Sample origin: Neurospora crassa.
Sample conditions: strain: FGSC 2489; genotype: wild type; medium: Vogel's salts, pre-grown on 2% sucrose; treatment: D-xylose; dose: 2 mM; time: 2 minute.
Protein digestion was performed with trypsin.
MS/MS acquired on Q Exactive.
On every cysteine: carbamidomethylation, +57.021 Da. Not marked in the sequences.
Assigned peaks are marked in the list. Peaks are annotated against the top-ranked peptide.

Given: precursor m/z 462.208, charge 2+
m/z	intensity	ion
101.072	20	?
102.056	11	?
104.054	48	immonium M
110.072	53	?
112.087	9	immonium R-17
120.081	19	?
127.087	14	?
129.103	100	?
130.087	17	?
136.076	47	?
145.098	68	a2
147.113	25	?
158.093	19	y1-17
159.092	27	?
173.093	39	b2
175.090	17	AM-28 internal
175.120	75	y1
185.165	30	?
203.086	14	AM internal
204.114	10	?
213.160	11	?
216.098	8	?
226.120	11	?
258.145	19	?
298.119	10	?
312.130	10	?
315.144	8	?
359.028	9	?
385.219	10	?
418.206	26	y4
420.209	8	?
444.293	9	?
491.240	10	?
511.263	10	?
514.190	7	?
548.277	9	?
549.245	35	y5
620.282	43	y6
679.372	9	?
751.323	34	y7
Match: TAMAMGADR
Probability correct: 99%
Mods: none
Chemical formula: C35H62N12O13S2
Calculated monoisotopic mass: 922.4001 Da
Matched intensity: 44%
Backbone bonds with an ion: 5 of 8
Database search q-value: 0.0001
Taxon: Neurospora crassa
Residues the ladder does not order: T1-A2, G6-D8